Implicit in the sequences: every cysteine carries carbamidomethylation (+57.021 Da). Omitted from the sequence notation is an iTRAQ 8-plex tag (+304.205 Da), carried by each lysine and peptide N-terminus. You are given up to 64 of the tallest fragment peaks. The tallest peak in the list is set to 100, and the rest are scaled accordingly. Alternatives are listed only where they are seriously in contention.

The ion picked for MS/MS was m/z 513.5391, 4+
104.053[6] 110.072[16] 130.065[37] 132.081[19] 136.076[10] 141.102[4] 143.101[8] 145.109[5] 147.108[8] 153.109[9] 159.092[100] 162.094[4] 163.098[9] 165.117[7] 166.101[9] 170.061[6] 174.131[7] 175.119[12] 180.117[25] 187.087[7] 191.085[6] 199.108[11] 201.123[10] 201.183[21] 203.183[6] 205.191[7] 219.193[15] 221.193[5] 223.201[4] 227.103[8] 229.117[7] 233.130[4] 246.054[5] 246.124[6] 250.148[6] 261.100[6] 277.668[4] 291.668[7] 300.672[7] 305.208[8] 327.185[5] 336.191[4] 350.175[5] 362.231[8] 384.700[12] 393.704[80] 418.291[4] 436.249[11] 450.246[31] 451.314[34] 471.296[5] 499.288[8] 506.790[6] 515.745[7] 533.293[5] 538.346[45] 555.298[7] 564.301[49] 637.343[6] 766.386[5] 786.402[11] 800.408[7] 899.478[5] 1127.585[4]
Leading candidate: GHTADLLDLSWSK, 99%
Mods: only the fixed ones; Chemical formula: C78[13C]14H147N23[15N]2O27; Precursor error: -1.7 ppm; Share of listed intensity explained: 58%; Measured neutral mass: 2050.127 Da
Marked peaks:
m/z 451.31: y1
m/z 538.35: y2
m/z 362.23: b1
m/z 499.29: b2
m/z 250.15: b2^2+
m/z 300.67: b3^2+
m/z 336.19: b4^2+
m/z 786.40: b5
m/z 393.70: b5^2+
m/z 899.48: b6
m/z 450.25: b6^2+
m/z 506.79: b7^2+
m/z 1127.59: b8
m/z 564.30: b8^2+
m/z 291.67: b3-H2O^2+
m/z 327.19: b4-H2O^2+
m/z 384.70: b5-H2O^2+
m/z 555.30: b8-H2O^2+
m/z 471.30: a2
m/z 201.12: internal LS
m/z 229.12: internal DL
m/z 110.07: immonium H
m/z 159.09: immonium W
m/z 305.21: tag ion

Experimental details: The peptides come from proteins digested with trypsin. Spectra were acquired on Q Exactive.